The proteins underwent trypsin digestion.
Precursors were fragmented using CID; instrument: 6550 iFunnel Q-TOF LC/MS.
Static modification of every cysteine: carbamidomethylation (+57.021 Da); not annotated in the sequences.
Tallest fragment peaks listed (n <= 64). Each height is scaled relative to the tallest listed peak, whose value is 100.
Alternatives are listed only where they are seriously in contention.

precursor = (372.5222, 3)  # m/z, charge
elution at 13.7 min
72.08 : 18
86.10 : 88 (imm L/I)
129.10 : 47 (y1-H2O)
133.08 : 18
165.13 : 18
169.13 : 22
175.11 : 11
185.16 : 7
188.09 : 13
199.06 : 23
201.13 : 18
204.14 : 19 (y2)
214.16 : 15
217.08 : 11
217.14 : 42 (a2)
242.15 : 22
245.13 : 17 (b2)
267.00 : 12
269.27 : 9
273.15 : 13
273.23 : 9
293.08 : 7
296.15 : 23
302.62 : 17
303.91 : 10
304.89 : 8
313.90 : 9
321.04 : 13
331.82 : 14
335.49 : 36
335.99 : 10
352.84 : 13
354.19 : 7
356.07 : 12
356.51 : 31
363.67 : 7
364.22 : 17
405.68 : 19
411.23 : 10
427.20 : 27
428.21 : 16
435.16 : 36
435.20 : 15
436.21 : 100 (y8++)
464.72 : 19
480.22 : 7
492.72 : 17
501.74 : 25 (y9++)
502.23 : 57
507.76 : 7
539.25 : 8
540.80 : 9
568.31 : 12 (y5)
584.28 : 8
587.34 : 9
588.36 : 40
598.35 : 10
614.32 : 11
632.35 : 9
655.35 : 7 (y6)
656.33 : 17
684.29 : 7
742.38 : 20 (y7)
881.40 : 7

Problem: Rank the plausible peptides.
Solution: LMESSNHIGK
Probability correct: 99%

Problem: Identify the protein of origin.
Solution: Quinone oxidoreductase PIG3 (L484_006383, W9RDH2, Morus notabilis), residues 311 to 320.

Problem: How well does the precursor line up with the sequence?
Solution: By calculation the m/z is 372.5220, which means an error of +0.6 ppm.

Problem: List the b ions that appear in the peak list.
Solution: b2.